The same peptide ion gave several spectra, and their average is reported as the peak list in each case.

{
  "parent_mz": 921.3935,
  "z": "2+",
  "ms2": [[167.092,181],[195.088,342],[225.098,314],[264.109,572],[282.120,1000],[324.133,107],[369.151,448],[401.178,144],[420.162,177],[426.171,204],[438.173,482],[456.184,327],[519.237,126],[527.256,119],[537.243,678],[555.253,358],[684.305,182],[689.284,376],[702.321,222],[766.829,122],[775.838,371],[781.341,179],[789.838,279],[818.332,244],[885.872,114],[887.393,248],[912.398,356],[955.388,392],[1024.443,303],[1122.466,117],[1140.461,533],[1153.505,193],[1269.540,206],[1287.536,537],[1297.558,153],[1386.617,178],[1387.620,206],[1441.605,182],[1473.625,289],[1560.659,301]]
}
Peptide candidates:
1. SGHSSVFGQHESGSGHSSA - high
Modified residues: none
Chemical formula: C74H108N26O30
Share of listed intensity explained: 83%
Backbone bonds with an ion: 11 of 18
From protein: Hornerin (HRNR, Q86YZ3)
Order not shown by the fragments: S1-H3, G8-Q9, S12-G13, S14-G15, S17-A19
What each peak is:
167.092,int. GH-CO
195.088,int. GH
225.098,int. HS
282.120,b3
369.151,b4
401.178,y4
438.173,b5-H2O
456.184,b5
527.256,a6
537.243,b6-H2O
555.253,b6
684.305,b7-H2O
689.284,y8
702.321,b7
789.838,b16^2
818.332,y9
887.393,b9
912.398,prec-H2O^2
955.388,y10
1024.443,b10
1122.466,y12-H2O
1140.461,y12
1153.505,b11
1269.540,y13-H2O
1287.536,y13
1297.558,b13
1386.617,y14
1387.620,y14+i
1441.605,b15
1473.625,y15
1560.659,y16

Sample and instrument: The sample under study is from Homo sapiens. These are HCD spectra.